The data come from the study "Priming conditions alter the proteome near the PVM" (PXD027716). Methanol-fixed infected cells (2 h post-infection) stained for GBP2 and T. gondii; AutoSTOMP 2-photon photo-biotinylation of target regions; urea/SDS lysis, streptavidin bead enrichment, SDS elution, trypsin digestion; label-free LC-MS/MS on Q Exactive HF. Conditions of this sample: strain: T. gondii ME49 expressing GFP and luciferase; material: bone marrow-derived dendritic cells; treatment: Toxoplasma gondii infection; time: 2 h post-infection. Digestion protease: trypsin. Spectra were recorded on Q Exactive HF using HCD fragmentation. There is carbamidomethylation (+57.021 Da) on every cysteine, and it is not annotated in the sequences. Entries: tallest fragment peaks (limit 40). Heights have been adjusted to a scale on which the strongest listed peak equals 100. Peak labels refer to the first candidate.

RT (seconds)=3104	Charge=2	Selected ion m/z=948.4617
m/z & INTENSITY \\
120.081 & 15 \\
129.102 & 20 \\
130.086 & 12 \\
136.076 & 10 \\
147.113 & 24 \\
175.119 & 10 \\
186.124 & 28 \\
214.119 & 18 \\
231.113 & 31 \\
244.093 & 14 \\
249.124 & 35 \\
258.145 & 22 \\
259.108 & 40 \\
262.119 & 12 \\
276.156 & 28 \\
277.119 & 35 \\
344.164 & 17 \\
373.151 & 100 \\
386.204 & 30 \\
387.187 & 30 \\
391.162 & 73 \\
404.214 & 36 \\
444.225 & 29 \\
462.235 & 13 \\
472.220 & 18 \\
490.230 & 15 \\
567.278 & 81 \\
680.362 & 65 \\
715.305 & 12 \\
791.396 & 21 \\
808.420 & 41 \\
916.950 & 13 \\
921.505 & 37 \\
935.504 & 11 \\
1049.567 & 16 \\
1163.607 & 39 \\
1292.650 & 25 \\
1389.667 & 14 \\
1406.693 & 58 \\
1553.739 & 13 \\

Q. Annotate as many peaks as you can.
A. 373.151 -> b3-H2O | 567.278 -> y4 | 391.162 -> b3 | 680.362 -> y5 | 1406.693 -> y11 | 808.420 -> y6 | 259.108 -> b2-H2O | 1163.607 -> y9 | 921.505 -> y7 | 404.214 -> y3 | 249.124 -> a2 | 277.119 -> b2 | 386.204 -> y3-H2O | 387.187 -> y3-NH3 | 276.156 -> y2 | 186.124 -> internal-NV-CO | 1292.650 -> y10 | 147.113 -> y1 | 258.145 -> y2-H2O | 791.396 -> y6-NH3 | 129.102 -> y1-H2O | 214.119 -> internal-NV | 472.220 -> b4-H2O | 1049.567 -> y8 | 490.230 -> b4 | 120.081 -> immonium F | 1389.667 -> y11-NH3 | 244.093 -> internal-NE | 462.235 -> a4 | 715.305 -> b6-H2O | 130.086 -> y1-NH3 | 262.119 -> internal-FN | 136.076 -> immonium Y

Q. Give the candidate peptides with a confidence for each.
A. EFNVNENQLQLYQEK - confident

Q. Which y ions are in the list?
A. y1, y2, y3, y4, y5, y6, y7, y8, y9, y10 and y11.